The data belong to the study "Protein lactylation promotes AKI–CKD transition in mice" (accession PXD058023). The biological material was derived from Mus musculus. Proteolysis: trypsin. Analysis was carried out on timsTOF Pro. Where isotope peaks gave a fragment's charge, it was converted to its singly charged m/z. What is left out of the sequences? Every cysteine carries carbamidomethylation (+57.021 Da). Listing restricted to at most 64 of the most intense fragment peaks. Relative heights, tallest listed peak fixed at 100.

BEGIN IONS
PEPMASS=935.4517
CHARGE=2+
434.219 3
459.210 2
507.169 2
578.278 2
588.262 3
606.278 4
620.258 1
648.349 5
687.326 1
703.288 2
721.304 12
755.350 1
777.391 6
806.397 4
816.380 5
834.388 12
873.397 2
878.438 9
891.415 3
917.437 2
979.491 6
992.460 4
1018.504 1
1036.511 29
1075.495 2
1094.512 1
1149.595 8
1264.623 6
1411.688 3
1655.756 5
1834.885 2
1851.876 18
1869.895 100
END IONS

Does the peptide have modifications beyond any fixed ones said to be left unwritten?
Yes. Modification entry: hydroxyisobutyrylation on K12.

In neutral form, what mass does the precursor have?
1868.889 Da; that is (m/z − 1.00728) times 2.

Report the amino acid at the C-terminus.
Arginine, written R.

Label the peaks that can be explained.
{"y3 +CVR": 434.219, "y4 +K[+86.0368]": 648.349, "y5 +E": 777.391, "y6 +T": 878.438, "y7 +T": 979.491, "y8 +G": 1036.511, "y9 +L": 1149.595, "y10 +D": 1264.623, "y11 +F": 1411.688, "y13 +ED": 1655.756, "b4": 459.210, "b5 +F": 606.278, "b6 +D": 721.304, "b7 +L": 834.388, "b8 +G": 891.415, "b9 +T": 992.460, "y8-H2O": 1018.504, "y12-NH3++": 755.350, "b5-H2O": 588.262, "b6-H2O": 703.288, "b7-H2O": 816.380, "b8-H2O": 873.397, "b10-H2O": 1075.495, "a7": 806.397, "prec": 1869.895, "internal EDFD": 507.169}

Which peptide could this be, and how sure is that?
TLEDFDLGTTEK[+86.0368]CVR - 90%

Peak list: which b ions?
b4, b5, b6, b7, b8 and b9.

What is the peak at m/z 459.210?
m/z 459.210: b4, the first 4 residues (TLED), charge 1+.

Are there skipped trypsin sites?
No missed sites.